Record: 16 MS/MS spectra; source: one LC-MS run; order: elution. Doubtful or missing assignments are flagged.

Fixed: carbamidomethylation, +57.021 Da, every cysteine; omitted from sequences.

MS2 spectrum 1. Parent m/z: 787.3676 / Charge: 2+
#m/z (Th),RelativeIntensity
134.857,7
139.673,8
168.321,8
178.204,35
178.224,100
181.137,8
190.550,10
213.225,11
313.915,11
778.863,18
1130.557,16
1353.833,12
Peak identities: 1130.557: y8, 778.863: parent-NH3²⁺
Peptide: NEEATK(+114.04)HLECTK
Assignment confidence: weak
Alternative assignments: NEEATKHLECTK(+114.04), very weak
Positional isomers that this scan does not fully resolve.

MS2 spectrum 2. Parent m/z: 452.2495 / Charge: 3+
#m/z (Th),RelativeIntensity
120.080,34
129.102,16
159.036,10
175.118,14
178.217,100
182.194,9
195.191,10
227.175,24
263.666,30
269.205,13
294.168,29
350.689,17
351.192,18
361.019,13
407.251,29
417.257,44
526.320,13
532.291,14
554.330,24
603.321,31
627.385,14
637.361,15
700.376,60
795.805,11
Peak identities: 175.118: y1 +R, 417.257: y2 +K(+114.04), 532.291: y3 +D, 603.321: y4 +A, 700.376: y5 +P, 350.689: y5²⁺, 294.168: b2 +RH, 407.251: b3 +L, 554.330: b4 +F, 637.361: b5-H2O, 120.080: F immonium
Peptide: RHLFTPADK(+114.04)R
Assignment confidence: very strong
Backbone bonds with an ion: 8 of 9 | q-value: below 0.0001

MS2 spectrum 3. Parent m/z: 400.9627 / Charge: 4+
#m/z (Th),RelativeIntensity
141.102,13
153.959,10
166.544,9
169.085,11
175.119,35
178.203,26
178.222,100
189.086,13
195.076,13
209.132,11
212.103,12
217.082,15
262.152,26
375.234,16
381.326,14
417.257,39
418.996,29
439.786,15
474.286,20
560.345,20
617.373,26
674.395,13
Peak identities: 175.119: y1 +R, 417.257: y2 +K(+114.04), 209.132: y2²⁺, 674.395: y5 +TVG
Peptide: QESEPDKLTVGK(+114.04)R
Assignment confidence: strong
Backbone bonds with an ion: 3 of 12 | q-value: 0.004

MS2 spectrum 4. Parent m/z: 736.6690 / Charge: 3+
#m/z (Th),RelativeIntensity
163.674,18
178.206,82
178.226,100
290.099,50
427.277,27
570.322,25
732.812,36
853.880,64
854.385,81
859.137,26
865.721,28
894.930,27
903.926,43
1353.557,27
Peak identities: 732.812: y11²⁺, 853.880: y12²⁺ +K(+114.04), 290.099: b3 +SSD, 570.322: internal-DLVK(+114.04), 854.385: y12²⁺ isotope
Peptide: SSDLVK(+114.04)LAQECCYHNNR
Assignment confidence: weak

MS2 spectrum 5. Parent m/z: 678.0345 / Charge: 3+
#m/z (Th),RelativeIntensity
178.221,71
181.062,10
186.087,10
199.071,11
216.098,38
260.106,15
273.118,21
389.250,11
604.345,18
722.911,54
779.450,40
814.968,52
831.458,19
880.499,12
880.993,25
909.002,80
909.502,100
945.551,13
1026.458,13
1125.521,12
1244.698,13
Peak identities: 389.250: y2 +K(+114.04)K, 604.345: y4 +SQ, 831.458: y6 +NL, 1244.698: y10, 722.911: y12²⁺ +SL, 779.450: y13²⁺ +L, 814.968: y14²⁺ +A, 880.499: y15²⁺ +M, 909.002: y16²⁺ +G, 216.098: b2 +SQ, 273.118: b3 +G, 199.071: b2-NH3, 186.087: internal-QG, 260.106: internal-GMA, 880.993: y15²⁺ isotope, 909.502: y16²⁺ isotope
Peptide: SQGMALSLGDKINLSQK(+114.04)K
Assignment confidence: strong
Backbone bonds with an ion: 9 of 17 | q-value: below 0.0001

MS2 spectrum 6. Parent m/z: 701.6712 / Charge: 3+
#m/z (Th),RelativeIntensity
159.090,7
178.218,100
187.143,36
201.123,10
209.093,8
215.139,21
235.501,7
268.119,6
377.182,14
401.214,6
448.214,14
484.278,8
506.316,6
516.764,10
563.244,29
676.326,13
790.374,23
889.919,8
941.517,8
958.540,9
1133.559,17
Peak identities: 448.214: y4, 563.244: y5 +D, 676.326: y6 +I, 790.374: y7 +N, 516.764: y8²⁺ +K(+114.04), 1133.559: y9 +T, 209.093: b2-H2O, 159.090: W immonium
Peptide: EPVSLEEWTK(+114.04)NIDSEGR
Assignment confidence: strong
Backbone bonds with an ion: 6 of 16 | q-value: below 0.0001

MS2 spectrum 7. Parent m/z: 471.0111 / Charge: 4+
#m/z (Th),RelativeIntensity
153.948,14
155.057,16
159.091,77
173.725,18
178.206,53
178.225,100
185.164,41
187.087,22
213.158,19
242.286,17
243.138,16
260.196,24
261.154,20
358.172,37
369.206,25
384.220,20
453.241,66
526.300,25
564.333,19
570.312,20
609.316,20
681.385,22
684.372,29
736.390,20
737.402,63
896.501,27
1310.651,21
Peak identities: 260.196: y2 +LK, 526.300: y4 +HE, 896.501: y7 +WAL, 213.158: b2 +VL, 369.206: b4-H2O, 185.164: a2, 159.091: W immonium
Peptide: VLSSQDIK(+114.04)WALHELK
Assignment confidence: strong
Backbone bonds with an ion: 4 of 14 | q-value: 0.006

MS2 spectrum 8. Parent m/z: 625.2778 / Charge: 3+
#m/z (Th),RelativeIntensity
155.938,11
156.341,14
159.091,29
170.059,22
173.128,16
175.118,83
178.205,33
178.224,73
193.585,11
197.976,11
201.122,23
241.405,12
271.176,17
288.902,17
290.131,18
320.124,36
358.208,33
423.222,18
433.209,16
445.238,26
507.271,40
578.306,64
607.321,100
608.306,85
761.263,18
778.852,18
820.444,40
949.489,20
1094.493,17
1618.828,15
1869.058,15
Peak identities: 175.118: y1 +R, 507.271: y4 +FNA, 578.306: y5 +A, 820.444: y6 +K(+114.04), 949.489: y7 +E, 778.852: y12²⁺, 290.131: a2, 159.091: W immonium
Peptide: WMSEEDFEK(+114.04)AFNAR
Assignment confidence: strong
Backbone bonds with an ion: 6 of 13 | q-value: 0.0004

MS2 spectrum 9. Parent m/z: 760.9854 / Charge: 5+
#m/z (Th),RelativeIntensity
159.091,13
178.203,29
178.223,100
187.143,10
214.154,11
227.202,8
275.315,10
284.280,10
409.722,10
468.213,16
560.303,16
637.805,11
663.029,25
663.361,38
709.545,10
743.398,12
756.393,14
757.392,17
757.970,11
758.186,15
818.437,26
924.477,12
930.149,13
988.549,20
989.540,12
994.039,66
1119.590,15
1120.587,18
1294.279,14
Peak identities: 818.437: y8, 409.722: y8²⁺, 988.549: y10 +GL, 1119.590: y11 +M, 560.303: y11²⁺, 994.039: y18²⁺, 663.029: y18³⁺, 743.398: y7-H2O, 468.213: b4-NH3, 214.154: a2, 757.392: parent-H2O⁵⁺, 159.091: W immonium, 663.361: y18³⁺ isotope, 1120.587: y11 isotope
Peptide: QLQDMQDVGKVDAAWEPSK(+114.04)NTLIMGLGTQGAEKK
Assignment confidence: weak

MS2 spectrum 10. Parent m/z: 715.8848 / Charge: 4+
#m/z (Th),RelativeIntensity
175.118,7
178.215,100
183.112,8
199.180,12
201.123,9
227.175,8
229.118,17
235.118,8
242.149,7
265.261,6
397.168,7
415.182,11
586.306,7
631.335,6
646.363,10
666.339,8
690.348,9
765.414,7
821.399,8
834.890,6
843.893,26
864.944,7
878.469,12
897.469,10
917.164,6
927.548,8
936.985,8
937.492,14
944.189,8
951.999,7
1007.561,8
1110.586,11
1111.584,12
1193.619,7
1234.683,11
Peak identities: 666.339: y5, 765.414: y6 +V, 1007.561: y7 +K(+114.04), 1234.683: y9 +LN, 936.985: y15²⁺, 1110.586: y18²⁺ +PHI, 229.118: b2 +LD, 415.182: b4 +GE, 397.168: b4-H2O, 201.123: a2, 937.492: y15²⁺ isotope
Peptide: LDGEIIPHIPANQEVLNK(+114.04)VEVQYK
Assignment confidence: strong
Backbone bonds with an ion: 8 of 23 | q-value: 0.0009

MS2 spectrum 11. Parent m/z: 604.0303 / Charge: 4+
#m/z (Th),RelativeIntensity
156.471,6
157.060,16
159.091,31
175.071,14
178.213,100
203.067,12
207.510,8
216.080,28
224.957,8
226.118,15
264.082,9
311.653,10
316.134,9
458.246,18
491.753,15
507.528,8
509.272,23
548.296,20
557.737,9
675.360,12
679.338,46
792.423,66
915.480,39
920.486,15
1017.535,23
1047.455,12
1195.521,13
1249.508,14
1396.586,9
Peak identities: 548.296: y3 +K(+114.04)MR, 679.338: y4 +M, 792.423: y5 +L, 920.486: y6 +Q, 1017.535: y7 +P, 509.272: y7²⁺, 203.067: b2 +SD, 1249.508: b10, 1396.586: b11 +F, 175.071: a2, 226.118: internal-PQ, 159.091: W immonium
Peptide: SDWEVKEEMDFPQLMK(+114.04)MR
Assignment confidence: strong
Backbone bonds with an ion: 7 of 17 | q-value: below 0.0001

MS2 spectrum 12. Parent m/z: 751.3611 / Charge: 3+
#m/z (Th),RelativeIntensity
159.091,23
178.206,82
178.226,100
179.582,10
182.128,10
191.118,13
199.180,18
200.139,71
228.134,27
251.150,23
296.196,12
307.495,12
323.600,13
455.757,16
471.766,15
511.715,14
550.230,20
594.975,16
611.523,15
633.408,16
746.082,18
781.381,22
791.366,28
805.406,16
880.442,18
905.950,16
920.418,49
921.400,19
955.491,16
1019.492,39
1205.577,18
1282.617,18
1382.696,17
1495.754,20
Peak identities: 550.230: y4, 791.366: y6 +QL, 920.418: y7 +E, 1019.492: y8 +V, 1205.577: y9 +W, 781.381: y12²⁺ +LDQ, 191.118: a2, 159.091: W immonium
Peptide: AFTK(+114.04)ELDQWVEQLNECK
Assignment confidence: strong
Backbone bonds with an ion: 6 of 16 | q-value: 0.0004

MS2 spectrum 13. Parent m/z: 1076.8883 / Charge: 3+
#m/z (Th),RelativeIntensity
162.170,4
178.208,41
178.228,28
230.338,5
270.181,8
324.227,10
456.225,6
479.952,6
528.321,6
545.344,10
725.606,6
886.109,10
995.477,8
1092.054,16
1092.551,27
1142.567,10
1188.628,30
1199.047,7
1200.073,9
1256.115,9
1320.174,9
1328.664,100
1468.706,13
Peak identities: 1188.628: y11, 1092.054: y19²⁺, 1142.567: y20²⁺ +T, 1328.664: y24²⁺, 270.181: b3 +GVL, 1092.551: y19²⁺ isotope
Peptide: GVLFGVPGAFTPGCSK(+114.04)THLPGFVEQAEALK
Assignment confidence: weak

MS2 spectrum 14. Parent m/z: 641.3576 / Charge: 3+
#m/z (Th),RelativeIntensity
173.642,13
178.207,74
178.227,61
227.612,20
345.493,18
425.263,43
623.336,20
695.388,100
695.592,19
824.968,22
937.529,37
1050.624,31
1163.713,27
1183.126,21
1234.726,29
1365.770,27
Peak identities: 695.388: y5, 937.529: y6 +K(+114.04), 1050.624: y7 +I, 1163.713: y8 +I, 1234.726: y9 +A, 1365.770: y10 +M
Peptide: ISENLMAIIK(+114.04)PYFLR
Assignment confidence: strong
Backbone bonds with an ion: 6 of 14 | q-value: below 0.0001

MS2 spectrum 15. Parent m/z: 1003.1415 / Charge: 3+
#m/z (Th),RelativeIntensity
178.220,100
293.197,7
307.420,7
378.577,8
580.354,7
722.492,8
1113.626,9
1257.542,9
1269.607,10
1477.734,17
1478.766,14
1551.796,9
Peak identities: 1477.734: y11, 1269.607: b10
Peptide: FPLM(+15.99)LDMYELCTPELQEK(+114.04)MVSFR
Assignment confidence: very weak
Alternative assignments: FPLMLDM(+15.99)YELCTPELQEK(+114.04)MVSFR, very weak
Positional isomers that this scan does not fully resolve.

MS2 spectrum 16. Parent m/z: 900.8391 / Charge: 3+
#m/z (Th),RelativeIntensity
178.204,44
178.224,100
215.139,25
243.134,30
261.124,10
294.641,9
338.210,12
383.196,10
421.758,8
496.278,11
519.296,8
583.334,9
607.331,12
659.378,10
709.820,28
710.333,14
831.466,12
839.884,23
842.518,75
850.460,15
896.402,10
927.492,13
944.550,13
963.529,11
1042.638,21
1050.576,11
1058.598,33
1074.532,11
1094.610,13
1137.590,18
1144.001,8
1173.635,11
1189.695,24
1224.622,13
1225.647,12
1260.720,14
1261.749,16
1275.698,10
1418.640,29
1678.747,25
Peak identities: 519.296: y4, 842.518: y7 +PIL, 421.758: y7²⁺, 1042.638: y9 +SI, 1189.695: y10 +F, 1260.720: y11 +A, 1058.598: y19²⁺, 243.134: b2 +EL, 927.492: b10, 338.210: b3-H2O, 496.278: b5-H2O, 215.139: a2
Peptide: ELLASAPTGSGK(+114.04)TLAFSIPILMQLK
Assignment confidence: strong
Backbone bonds with an ion: 8 of 24 | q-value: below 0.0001
Another precursor seems to contribute: KNAFASVILFGTNNSSSISGVWVFR, 3+, precursor 901.14. Ions: 607.331: y4, 850.460: y7, 944.550: b9, 1050.576: y9

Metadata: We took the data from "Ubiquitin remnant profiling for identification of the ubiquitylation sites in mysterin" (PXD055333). Sample: Homo sapiens. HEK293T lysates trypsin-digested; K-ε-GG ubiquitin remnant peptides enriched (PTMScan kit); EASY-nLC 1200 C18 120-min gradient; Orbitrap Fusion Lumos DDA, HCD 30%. The digesting enzyme was trypsin. Spectra from Orbitrap Fusion Lumos, fragmentation method HCD.